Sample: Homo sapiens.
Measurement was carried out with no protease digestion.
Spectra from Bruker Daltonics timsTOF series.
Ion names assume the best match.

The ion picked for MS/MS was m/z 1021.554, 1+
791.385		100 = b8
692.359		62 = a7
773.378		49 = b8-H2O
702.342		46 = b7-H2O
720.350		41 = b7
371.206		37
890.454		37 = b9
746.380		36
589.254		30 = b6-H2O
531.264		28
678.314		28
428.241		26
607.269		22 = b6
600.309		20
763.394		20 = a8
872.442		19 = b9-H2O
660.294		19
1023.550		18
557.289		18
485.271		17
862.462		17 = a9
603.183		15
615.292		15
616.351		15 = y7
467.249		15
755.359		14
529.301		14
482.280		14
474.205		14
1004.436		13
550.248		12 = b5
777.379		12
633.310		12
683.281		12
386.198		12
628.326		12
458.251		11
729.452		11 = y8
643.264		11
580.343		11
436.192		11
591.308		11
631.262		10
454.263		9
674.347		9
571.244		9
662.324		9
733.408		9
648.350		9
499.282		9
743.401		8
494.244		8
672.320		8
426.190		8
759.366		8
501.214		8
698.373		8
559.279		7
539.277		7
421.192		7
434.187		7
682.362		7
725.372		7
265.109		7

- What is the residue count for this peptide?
  10 residues in total.

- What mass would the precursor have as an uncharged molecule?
  1020.547 Da, found by subtracting 1.00728 from the m/z and multiplying the difference by 1.

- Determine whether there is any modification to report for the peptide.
  The answer is no.

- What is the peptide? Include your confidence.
  YELGSGLAVL - very high

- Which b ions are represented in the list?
  b5, b6, b7, b8 and b9.

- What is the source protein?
  Basement membrane-specific heparan sulfate proteoglycan core protein (HSPG2, P98160), residues 3993 to 4002.

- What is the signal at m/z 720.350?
  m/z 720.350 is identified as b7, representing the first 7 residues (YELGSGL), charge 1+.